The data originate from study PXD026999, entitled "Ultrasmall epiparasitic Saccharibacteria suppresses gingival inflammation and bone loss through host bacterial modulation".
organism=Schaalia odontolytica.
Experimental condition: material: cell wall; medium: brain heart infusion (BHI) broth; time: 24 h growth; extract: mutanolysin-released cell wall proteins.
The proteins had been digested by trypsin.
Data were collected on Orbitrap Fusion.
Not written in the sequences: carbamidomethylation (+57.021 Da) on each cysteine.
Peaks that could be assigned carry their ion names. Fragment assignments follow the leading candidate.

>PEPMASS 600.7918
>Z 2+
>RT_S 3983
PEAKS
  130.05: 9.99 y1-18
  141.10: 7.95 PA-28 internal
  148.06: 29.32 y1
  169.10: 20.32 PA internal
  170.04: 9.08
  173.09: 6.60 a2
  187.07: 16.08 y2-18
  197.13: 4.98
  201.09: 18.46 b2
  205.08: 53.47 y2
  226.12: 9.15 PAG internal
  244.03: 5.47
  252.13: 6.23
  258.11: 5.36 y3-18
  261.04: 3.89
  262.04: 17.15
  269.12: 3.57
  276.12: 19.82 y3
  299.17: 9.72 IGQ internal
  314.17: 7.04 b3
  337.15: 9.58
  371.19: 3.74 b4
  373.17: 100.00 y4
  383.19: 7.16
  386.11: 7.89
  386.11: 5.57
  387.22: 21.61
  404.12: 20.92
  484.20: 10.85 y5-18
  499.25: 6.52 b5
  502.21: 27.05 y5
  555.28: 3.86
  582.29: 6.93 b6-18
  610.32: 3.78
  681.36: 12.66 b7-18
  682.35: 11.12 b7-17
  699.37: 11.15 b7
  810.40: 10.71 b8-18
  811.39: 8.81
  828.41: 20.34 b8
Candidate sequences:
* AEIGQTVEPAGE, near certain, 99%
Formula: C50H81N13O21
Calculated mass: 1199.5670 Da
Mass error: +1.7 ppm
Explained intensity: 76%
Bond coverage: 9 of 11
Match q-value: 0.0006
Organism: Schaalia odontolytica
Measured neutral mass: 1199.569 Da